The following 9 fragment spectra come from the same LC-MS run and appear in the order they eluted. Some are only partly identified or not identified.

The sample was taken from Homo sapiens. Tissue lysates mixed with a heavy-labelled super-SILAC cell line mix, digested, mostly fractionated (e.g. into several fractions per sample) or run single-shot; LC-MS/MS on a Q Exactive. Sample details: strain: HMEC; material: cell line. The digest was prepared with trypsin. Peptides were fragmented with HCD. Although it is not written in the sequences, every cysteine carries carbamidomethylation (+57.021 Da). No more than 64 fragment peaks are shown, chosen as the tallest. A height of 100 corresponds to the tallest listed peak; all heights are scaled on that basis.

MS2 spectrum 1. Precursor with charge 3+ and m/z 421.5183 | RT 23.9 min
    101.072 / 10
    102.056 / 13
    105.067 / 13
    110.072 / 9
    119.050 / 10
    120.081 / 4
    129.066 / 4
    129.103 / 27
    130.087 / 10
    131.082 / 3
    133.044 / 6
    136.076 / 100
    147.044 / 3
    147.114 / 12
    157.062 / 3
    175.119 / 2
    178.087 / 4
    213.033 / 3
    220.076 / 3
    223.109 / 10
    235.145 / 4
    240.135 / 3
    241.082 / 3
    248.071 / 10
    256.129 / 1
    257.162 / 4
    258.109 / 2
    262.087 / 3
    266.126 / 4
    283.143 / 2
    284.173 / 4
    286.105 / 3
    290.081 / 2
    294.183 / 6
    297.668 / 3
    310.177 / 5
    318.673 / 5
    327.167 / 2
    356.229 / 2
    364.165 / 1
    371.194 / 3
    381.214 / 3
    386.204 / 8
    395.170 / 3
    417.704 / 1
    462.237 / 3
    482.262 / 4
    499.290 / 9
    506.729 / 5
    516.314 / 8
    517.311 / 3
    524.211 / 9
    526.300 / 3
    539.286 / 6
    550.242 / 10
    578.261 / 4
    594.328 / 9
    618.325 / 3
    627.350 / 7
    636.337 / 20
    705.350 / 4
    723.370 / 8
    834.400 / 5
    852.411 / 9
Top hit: YSCQ[+0.9840]EGDKFK, 99%
Precursor mass error: +3.6 ppm | Intensity explained: 55% | Order not shown by the fragments: G6-K8
Peak assignments:
102.056	immonium E
120.081	immonium F
129.103	y(1)-H2O
130.087	y(1)-NH3
133.044	immonium C(cam)
136.076	immonium Y
147.114	y(1)
220.076	SC-CO internal
223.109	a(2)
248.071	SC internal
262.087	CQ[+0.9840]-CO internal
290.081	CQ[+0.9840] internal
294.183	y(2)
297.668	y(5) 2+
417.704	y(7)-H2O 2+
506.729	y(8) 2+
550.242	y(9) 2+
594.328	y(5)
723.370	y(6)
834.400	y(7)-H2O
852.411	y(7)

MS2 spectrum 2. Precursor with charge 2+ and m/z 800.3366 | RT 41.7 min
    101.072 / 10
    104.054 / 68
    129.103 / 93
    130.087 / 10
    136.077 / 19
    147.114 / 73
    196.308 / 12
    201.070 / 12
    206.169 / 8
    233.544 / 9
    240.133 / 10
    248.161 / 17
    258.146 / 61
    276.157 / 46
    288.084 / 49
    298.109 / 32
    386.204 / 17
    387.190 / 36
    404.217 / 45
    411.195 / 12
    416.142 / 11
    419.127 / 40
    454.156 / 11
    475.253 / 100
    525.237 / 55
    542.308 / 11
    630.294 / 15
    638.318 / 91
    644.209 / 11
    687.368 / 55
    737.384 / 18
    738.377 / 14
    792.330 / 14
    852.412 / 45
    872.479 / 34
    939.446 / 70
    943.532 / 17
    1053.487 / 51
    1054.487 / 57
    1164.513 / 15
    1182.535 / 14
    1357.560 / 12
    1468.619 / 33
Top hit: MN[+0.9840]GDQNSDVYAQEK, 98%
Precursor mass error: +4.2 ppm | Intensity explained: 75% | Order not shown by the fragments: N2-D4
Peak assignments:
101.072	immonium Q
104.054	immonium M
129.103	y(1)-H2O
130.087	y(1)-NH3
136.077	immonium Y
147.114	y(1)
258.146	y(2)-H2O
276.157	y(2)
288.084	N[+0.9840]GD internal
386.204	y(3)-H2O
387.190	y(3)-NH3
404.217	y(3)
416.142	N[+0.9840]GDQ internal
419.127	b(4)
475.253	y(4)
638.318	y(5)
644.209	b(6)-NH3
737.384	y(6)
852.412	y(7)
939.446	y(8)
1053.487	y(9)
1054.487	y(9) M+1
1164.513	y(10)-NH3
1468.619	y(13)

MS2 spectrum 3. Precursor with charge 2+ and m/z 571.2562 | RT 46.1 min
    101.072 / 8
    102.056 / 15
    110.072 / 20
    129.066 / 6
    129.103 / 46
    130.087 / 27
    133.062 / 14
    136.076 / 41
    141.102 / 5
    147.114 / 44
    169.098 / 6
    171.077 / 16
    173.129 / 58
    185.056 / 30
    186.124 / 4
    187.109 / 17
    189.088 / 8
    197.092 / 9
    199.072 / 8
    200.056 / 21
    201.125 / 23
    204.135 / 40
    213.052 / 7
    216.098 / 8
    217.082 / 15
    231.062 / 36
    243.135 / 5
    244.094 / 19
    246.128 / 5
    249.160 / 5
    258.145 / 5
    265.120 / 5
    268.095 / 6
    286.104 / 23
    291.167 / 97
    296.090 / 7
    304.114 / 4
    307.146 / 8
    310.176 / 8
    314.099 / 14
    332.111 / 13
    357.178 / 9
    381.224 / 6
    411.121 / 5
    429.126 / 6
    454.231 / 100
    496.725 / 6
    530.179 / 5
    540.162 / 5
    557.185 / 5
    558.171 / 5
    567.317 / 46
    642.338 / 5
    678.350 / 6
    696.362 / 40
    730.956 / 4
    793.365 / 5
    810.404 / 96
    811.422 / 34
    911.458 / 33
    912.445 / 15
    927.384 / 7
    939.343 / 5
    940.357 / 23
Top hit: DN[+0.9840]TNEIYSGK, 99%
Precursor mass error: +3.8 ppm | Intensity explained: 66% | Order not shown by the fragments: D1-N2
Peak assignments:
102.056	immonium E
129.103	y(1)-H2O
130.087	y(1)-NH3
136.076	immonium Y
147.114	y(1)
186.124	y(2)-H2O
187.109	y(2)-NH3
189.088	N[+0.9840]T-CO internal
199.072	N[+0.9840]T-H2O internal
204.135	y(2)
213.052	b(2)-H2O
216.098	TN internal
217.082	N[+0.9840]T internal
231.062	b(2)
243.135	EI internal
244.094	NE internal
291.167	y(3)
304.114	a(3)
314.099	b(3)-H2O
332.111	b(3)
357.178	NEI internal
429.126	b(4)-NH3
454.231	y(4)
557.185	b(5)-H2O
558.171	b(5)-NH3
567.317	y(5)
678.350	y(6)-H2O
696.362	y(6)
810.404	y(7)
911.458	y(8)

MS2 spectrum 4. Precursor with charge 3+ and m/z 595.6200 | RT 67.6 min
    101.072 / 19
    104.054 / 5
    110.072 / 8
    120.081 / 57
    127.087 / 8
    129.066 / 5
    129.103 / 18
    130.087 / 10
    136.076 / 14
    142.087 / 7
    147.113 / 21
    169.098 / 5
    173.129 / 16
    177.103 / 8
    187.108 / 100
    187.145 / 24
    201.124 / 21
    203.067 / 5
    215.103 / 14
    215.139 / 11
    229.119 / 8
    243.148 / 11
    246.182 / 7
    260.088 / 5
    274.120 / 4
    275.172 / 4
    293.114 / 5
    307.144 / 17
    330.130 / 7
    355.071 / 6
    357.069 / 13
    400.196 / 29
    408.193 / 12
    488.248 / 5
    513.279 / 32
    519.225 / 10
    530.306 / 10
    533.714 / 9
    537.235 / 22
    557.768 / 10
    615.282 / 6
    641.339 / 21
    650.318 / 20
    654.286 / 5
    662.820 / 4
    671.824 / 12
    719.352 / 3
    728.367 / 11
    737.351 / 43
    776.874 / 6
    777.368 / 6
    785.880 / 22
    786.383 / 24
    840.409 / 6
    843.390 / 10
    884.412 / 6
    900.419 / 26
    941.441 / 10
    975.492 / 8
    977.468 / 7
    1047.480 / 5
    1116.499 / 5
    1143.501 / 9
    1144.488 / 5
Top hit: RQDIKSDGFSIETCK via the M+1 peak, 90%
Intensity explained: 38% | Order not shown by the fragments: R1-D3, S6-D7
Peak assignments:
101.072	immonium Q
120.081	immonium F
129.103	y(1)-H2O
130.087	y(1)-NH3
147.113	y(1)
260.088	SDG internal
307.144	y(2)
400.196	b(3)
408.193	y(3)
513.279	b(4)
519.225	y(4)-H2O
537.235	y(4)
650.318	y(5)
737.351	y(6)
884.412	y(7)
941.441	y(8)
1143.501	y(10)

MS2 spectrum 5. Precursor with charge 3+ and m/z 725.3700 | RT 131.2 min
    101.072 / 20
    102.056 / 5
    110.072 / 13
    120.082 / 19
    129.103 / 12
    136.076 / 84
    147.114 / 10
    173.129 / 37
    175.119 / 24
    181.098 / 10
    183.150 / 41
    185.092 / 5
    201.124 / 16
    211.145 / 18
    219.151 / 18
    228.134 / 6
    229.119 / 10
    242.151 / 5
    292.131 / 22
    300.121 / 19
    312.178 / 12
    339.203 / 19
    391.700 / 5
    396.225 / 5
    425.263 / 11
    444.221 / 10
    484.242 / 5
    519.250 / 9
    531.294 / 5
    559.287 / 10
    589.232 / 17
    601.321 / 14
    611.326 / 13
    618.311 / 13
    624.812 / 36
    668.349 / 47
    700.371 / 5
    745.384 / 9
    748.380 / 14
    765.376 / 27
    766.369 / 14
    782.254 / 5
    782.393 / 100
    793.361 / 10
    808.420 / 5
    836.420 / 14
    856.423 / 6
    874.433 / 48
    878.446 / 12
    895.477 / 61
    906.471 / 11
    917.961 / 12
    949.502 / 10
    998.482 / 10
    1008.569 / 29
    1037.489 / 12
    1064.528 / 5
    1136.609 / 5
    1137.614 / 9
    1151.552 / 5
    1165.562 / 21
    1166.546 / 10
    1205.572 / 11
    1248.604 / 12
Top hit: PLQGYSVEYQ[+0.9840]LLNGGELHR, 85%; PLQGYSVEYQLLNGGELHR via the M+1 peak, 15%
Precursor mass error: +3.6 ppm | Intensity explained: 62% | Order not shown by the fragments: P1-L2, S6-V7, G15-E16
Peak assignments (top candidate):
101.072	immonium Q
102.056	immonium E
110.072	immonium H
136.076	immonium Y
175.119	y(1)
183.150	a(2)
201.124	VE-CO internal
211.145	b(2)
228.134	LN internal
229.119	VE internal
242.151	LQ internal
312.178	y(2)
339.203	b(3)
391.700	y(7) 2+
396.225	b(4)
425.263	y(3)
531.294	a(5)
559.287	b(5)
611.326	y(5)
668.349	y(6)
745.384	b(7)
765.376	y(7)-NH3
782.393	y(7)
808.420	y(14) 2+
856.423	b(8)-H2O
874.433	b(8)
878.446	y(8)-NH3
895.477	y(8)
1008.569	y(9)
1037.489	b(9)
1137.614	y(10)
1166.546	b(10)

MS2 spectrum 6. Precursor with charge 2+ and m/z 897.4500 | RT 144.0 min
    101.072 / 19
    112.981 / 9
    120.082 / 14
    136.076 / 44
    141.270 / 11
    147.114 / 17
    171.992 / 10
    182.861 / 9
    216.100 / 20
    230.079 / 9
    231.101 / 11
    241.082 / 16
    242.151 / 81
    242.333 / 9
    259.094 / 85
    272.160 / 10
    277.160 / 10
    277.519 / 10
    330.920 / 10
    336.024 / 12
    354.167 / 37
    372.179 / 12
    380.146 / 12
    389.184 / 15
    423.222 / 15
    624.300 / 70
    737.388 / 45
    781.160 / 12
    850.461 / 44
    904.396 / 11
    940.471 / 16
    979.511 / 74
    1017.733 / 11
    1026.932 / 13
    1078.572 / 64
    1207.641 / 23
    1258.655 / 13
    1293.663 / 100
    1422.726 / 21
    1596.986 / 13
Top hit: EELQ[+0.9840]SQVELLNSFEK, 90%; EELQSQ[+0.9840]VELLNSFEK, 5%
Precursor mass error: +6.9 ppm | Intensity explained: 64% | Order not shown by the fragments: S5-Q6, N11-S12, F13-E14
Peak assignments (top candidate):
101.072	immonium Q
120.082	immonium F
147.114	y(1)
216.100	SQ internal
231.101	a(2)
241.082	b(2)-H2O
259.094	b(2)
354.167	b(3)-H2O
372.179	b(3)
423.222	y(3)
624.300	y(5)
737.388	y(6)
850.461	y(7)
979.511	y(8)
1078.572	y(9)
1293.663	y(11)
1422.726	y(12)

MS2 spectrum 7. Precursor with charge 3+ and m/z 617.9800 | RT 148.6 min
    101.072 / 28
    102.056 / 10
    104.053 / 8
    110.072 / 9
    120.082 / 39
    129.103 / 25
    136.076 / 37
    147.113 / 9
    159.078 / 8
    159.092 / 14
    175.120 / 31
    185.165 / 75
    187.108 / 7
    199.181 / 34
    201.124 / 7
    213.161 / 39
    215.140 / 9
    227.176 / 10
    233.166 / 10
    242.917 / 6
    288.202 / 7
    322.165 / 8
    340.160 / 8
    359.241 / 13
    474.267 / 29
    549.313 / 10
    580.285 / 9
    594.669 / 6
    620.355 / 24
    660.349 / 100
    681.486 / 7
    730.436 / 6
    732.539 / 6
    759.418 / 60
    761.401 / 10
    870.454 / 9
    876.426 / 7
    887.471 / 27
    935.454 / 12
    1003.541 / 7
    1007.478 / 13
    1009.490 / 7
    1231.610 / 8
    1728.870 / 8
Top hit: LVSASYDGTAQVWDALR, 99%
Precursor mass error: +1.0 ppm | Intensity explained: 62% | Order not shown by the fragments: S3-Y6, D7-A10
Peak assignments:
101.072	immonium Q
136.076	immonium Y
159.078	SA internal
159.092	immonium W
175.120	y(1)
185.165	a(2)
187.108	VS internal
213.161	b(2)
288.202	y(2)
322.165	y(5)-NH3 2+
359.241	y(3)
474.267	y(4)
580.285	y(16) 3+
660.349	y(5)
759.418	y(6)
870.454	y(7)-NH3
887.471	y(7)
1231.610	y(11)

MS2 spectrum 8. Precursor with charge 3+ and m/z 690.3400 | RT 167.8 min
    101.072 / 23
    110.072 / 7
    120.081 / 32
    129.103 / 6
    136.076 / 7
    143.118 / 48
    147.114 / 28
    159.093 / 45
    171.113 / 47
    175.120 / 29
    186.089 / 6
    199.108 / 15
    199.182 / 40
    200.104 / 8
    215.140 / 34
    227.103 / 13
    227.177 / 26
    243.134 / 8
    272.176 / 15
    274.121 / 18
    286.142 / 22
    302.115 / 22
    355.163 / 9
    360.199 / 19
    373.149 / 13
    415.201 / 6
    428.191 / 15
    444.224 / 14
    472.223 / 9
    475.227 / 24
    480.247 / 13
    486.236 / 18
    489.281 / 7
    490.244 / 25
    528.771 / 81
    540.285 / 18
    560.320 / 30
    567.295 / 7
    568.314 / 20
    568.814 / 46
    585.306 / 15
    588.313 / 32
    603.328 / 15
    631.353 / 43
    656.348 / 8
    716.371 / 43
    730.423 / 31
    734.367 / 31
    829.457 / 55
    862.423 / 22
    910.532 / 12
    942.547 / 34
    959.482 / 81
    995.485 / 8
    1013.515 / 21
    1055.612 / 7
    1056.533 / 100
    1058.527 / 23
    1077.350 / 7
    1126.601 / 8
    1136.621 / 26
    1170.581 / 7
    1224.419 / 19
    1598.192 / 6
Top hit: VADWLAQN[+0.9840]NPPQMLWER, 50%; VADWLAQ[+0.9840]NNPPQMLWER, 25%; VADWLAQNNPPQMLWER via the M+1 peak, 15%; VADWLAQNN[+0.9840]PPQMLWER, 5%
Peak assignments (top candidate):
101.072	immonium Q
143.118	a(2)
159.093	immonium W
171.113	b(2)
175.120	y(1)
286.142	b(3)
415.201	DWL internal
444.224	a(4)
472.223	b(4)
480.247	y(7) 2+
486.236	ADWL internal
490.244	y(3)
528.771	y(8) 2+
567.295	b(5)-H2O
585.306	b(5)
603.328	y(4)
656.348	b(6)
734.367	y(5)
862.423	y(6)
959.482	y(7)
1056.533	y(8)
1170.581	y(9)

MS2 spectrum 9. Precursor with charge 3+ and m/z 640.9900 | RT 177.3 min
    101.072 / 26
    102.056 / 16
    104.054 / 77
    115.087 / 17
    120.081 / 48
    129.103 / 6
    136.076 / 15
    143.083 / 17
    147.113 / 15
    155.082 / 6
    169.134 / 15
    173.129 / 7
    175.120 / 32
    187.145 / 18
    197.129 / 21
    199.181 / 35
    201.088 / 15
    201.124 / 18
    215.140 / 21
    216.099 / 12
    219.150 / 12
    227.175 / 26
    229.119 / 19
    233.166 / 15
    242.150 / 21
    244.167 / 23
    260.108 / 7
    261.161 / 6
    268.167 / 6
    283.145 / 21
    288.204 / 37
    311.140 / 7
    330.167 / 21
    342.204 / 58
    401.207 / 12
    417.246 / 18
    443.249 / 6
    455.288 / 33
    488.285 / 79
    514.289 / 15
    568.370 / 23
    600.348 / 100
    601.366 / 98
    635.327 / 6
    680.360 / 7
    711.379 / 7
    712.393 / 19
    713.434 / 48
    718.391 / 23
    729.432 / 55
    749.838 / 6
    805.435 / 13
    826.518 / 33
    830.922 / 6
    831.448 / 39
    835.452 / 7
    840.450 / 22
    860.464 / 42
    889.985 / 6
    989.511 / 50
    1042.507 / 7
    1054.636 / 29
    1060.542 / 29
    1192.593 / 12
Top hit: LTDLASQMAEMQLAELR via the M+1 peak, 65%; LTDLASQ[+0.9840]MAEMQLAELR, 25%
Peak assignments (top candidate):
101.072	immonium Q
102.056	immonium E
104.054	immonium M
175.120	y(1)
187.145	a(2)
197.129	b(2)-H2O
201.088	AE internal
201.124	DL-CO internal
215.140	b(2)
216.099	SQ internal
229.119	DL internal
242.150	QL internal
260.108	QM internal
288.204	y(2)
330.167	b(3)
401.207	TDLA internal
417.246	y(3)
443.249	b(4)
488.285	y(4)
514.289	b(5)
601.366	y(5)
711.379	b(7)-H2O
712.393	y(6)-NH3
729.432	y(6)
860.464	y(7)
989.511	y(8)
1060.542	y(9)